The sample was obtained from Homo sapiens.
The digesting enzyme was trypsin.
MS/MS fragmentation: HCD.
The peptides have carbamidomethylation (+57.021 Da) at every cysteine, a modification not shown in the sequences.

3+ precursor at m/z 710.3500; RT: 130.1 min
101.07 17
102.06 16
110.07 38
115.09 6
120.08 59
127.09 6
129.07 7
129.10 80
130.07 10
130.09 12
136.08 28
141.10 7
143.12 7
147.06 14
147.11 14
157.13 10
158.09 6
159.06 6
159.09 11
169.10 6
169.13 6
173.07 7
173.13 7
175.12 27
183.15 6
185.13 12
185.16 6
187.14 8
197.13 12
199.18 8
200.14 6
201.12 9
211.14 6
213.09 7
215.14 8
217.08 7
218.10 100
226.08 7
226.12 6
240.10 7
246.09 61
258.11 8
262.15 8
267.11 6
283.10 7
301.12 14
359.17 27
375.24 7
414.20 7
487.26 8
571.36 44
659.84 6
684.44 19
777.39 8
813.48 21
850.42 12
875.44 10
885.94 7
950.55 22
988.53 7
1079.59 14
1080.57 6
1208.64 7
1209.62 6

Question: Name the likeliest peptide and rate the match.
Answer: (carb)-MALAFSEQEEHELPVLSR - 99%

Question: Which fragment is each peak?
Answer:
101.07  imm. Q
102.06  imm. E
110.07  imm. H
120.08  imm. F
147.06  a1+
157.13  int AL-CO
158.09  y1-NH3+
169.13  int PV-CO
173.13  int LS-CO
175.12  y1+
183.15  int LP-CO
185.13  int AL
197.13  int PV
201.12  int LS
211.14  int LP
217.08  int SE
218.10  a2+
240.10  int EQ-H2O
246.09  b2+
258.11  int EQ
262.15  y2+
267.11  int EH
359.17  b3+
375.24  y3+
571.36  y5+
659.84  y11-H2O++
684.44  y6+
813.48  y7+
850.42  y14++
885.94  y15++
950.55  y8+
1079.59  y9+

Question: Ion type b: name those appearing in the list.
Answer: b2 and b3.

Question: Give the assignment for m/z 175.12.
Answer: What appears at m/z 175.12 is y1+, namely the last residue (R), charge 1+.

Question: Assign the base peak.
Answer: The signal at m/z 218.10 is annotated a2+: the first 2 residues (MA), charge 1+, minus CO.

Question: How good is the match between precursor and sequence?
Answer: m/z calculated: 710.3492. Resulting error: +1.1 ppm.